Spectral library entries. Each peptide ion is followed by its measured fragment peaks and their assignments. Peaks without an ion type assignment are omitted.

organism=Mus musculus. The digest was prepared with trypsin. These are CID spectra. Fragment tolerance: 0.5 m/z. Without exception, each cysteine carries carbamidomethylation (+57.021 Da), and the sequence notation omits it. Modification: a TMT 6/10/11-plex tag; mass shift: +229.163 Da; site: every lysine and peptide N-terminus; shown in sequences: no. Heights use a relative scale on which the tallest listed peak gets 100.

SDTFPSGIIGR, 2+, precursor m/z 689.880
• [317.3:4] b1
• [432.2:45] b2
• [505.2:4] a3
• [533.2:10] b3
• [602.4:6] y6
• [652.4:9] a4
• [662.3:7] b4-H2O
• [680.6:100] precursor-H2O^2+
• [699.2:21] y7
• [836.4:7] a6
• [864.3:3] b6
• [921.3:13] b7
• [947.4:53] y9
• [948.4:6] y9 isotope
• [1034.3:16] b8
• [1062.5:8] y10
• [1147.5:7] b9
• [1204.4:7] b10
Confidence in the match: almost certain, 99%

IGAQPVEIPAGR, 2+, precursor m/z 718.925
• [315.3:11] a1
• [343.2:17] b1
• [383.1:8] y4-NH3 or b2-NH3
• [400.3:35] b2 or y4
• [443.1:11] a3
• [471.3:30] b3
• [513.2:99] y5
• [514.3:7] y5 isotope
• [571.3:10] a4
• [599.2:75] b4
• [600.2:5] b4 isotope
• [642.2:6] y6
• [696.3:3] b5
• [710.1:42] precursor-H2O^2+
• [795.3:10] b6
• [838.4:88] y8
• [924.3:100] b7
• [925.2:9] b7 isotope
• [948.3:4] y9-H2O
• [966.4:17] y9
• [967.5:5] y9 isotope
• [1037.4:61] y10
• [1038.4:10] y10 isotope
• [1094.4:57] y11
• [1095.4:6] y11 isotope
• [1262.5:7] b11
Confidence in the match: almost certain, 99%